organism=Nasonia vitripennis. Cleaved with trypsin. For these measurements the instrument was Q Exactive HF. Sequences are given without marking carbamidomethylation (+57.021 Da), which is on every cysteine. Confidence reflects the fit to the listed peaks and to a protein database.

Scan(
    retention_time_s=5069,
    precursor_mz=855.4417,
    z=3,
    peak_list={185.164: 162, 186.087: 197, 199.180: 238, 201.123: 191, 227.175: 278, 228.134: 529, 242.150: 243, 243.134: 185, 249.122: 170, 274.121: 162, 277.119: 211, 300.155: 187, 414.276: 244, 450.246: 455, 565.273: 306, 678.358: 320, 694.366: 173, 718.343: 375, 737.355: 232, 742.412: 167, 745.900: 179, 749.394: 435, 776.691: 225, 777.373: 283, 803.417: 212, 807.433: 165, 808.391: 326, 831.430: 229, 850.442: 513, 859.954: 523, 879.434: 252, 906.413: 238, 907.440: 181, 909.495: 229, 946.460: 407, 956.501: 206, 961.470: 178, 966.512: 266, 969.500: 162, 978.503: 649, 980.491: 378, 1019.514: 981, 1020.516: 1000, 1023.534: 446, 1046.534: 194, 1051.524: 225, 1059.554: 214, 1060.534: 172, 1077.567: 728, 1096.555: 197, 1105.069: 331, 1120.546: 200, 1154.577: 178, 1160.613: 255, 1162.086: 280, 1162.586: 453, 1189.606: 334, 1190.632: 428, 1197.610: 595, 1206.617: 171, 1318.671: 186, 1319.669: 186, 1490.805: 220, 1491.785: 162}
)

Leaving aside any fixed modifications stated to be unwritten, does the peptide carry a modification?
No modifications to list.

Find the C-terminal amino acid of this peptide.
Arginine, written R.

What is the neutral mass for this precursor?
Multiplying (m/z − 1.00728) by 3 gives a neutral mass of 2563.303 Da.

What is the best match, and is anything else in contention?
AVANYNNVLDGDKIVQTAIDAFGR
Conf.: 0.99
Also possible: none close

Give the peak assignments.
{"450.25": "y4", "565.27": "y5", "678.36": "y6", "749.39": "y7", "850.44": "y8", "978.50": "y9", "1077.57": "y10", "1490.81": "y14", "745.90": "y14++", "803.42": "y15++", "859.95": "y16++", "909.50": "y17++", "966.51": "y18++", "1023.53": "y19++", "1105.07": "y20++", "1162.09": "y21++", "1197.61": "y22++", "242.15": "b3", "961.47": "y9-NH3", "1059.55": "y10-H2O", "1060.53": "y10-NH3", "1096.56": "y20-NH3++", "186.09": "internal AN", "228.13": "internal VQ", "300.16": "internal AID", "1162.59": "y21++ isotope"}

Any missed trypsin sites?
The count is 1, after K13.

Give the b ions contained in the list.
b3.

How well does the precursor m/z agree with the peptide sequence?
The expected m/z is 855.4416, making the error +0.1 ppm.

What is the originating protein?
Peroxisomal multifunctional enzyme type 2 (100123018, A0A7M7G8S9), residues 70 to 93.